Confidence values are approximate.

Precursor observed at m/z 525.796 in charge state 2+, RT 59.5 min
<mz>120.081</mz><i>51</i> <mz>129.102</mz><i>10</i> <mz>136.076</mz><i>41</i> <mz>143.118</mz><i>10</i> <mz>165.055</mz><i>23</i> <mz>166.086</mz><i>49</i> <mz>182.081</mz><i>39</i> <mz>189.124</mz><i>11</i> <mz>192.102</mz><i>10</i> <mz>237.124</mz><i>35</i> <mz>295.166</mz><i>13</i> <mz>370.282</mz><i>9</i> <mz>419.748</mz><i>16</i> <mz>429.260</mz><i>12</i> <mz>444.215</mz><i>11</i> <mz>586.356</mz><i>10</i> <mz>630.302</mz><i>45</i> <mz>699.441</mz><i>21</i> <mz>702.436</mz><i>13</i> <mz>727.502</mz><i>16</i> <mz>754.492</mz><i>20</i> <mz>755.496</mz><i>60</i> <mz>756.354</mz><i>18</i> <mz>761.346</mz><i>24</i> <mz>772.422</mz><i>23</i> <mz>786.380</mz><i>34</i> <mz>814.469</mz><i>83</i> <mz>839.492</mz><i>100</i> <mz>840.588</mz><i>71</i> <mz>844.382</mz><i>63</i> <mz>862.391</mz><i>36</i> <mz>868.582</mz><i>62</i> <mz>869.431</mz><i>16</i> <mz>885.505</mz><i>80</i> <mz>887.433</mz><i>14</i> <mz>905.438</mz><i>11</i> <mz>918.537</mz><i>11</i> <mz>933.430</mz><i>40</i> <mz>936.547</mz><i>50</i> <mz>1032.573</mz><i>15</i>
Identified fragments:
* 166.086 = y1
* 237.124 = y2
* 370.282 = b3
* 586.356 = b5
* 699.441 = b6
* 814.469 = b7
* 885.505 = b8
* 120.081 = immonium F
Putative peptide: KKISELDAF (prob. 99%)
Matched intensity: 27%; Source protein: Proteasome activator complex subunit 1 (PSME1, Q06323); Residues: 35-43; Taxon: Homo sapiens

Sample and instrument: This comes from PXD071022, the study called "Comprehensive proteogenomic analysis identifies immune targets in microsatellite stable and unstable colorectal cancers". Organism(s): Homo sapiens. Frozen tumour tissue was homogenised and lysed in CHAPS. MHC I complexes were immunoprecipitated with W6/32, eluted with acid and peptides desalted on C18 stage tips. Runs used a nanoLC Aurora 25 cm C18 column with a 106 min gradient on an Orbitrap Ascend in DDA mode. The peptides were analyzed without enzymatic digestion. The mass spectrometer used for acquisition was Orbitrap Ascend.